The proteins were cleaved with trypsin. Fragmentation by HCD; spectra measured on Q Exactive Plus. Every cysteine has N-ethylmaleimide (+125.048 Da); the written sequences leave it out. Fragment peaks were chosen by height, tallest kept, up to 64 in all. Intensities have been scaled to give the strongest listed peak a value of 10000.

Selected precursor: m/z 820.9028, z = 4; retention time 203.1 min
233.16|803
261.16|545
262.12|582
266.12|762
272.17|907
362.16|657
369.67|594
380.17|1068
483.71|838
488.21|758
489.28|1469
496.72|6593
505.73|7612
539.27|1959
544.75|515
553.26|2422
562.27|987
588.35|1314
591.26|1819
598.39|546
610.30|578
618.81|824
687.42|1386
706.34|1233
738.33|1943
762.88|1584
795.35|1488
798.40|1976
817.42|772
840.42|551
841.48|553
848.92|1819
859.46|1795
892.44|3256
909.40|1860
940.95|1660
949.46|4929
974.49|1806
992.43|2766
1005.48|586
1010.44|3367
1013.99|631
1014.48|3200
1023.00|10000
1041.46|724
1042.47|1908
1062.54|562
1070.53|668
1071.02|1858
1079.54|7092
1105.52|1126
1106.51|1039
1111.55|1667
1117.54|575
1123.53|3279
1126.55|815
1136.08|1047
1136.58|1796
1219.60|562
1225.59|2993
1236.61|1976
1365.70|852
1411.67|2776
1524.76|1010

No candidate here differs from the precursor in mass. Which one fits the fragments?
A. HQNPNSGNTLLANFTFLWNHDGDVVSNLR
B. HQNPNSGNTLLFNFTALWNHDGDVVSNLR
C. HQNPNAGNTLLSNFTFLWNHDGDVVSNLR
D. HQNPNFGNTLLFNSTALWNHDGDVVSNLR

Choose D, HQNPNFGNTLLFNSTALWNHDGDVVSNLR. Per candidate, the matched b and y ions number 14 for A, 16 for B, 15 for C and 31 for D.

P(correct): 0.99
Annotation: 233.16 is int(LF-28); 261.16 is int(LF); 262.12 is int(NF); 266.12 is b2; 362.16 is b3-18; 369.67 is b6^2; 380.17 is b3; 489.28 is y4; 496.72 is b9-18^2; 505.73 is b9^2; 553.26 is b10-18^2; 562.27 is b10^2; 588.35 is y5; 591.26 is b5; 610.30 is b11-17^2; 618.81 is b11^2; 687.42 is y6; 706.34 is y12^2; 738.33 is b6; 762.88 is y13^2; 795.35 is b7; 798.40 is y14^2; 840.42 is y15-17^2; 848.92 is y15^2; 859.46 is y8; 892.44 is y16^2; 909.40 is b8; 940.95 is y17-17^2; 949.46 is y17^2; 974.49 is y9; 992.43 is b9-18; 1010.44 is b9; 1013.99 is y18-18^2; 1014.48 is y18-17^2; 1023.00 is y18^2; 1070.53 is y19-18^2; 1071.02 is y19-17^2; 1079.54 is y19^2; 1105.52 is b10-18; 1106.51 is b10-17; 1111.55 is y10; 1123.53 is b10; 1136.08 is y20^2; 1136.58 is y20^2 M+1; 1219.60 is b11-17; 1225.59 is y11; 1236.61 is b11; 1411.67 is y12; 1524.76 is y13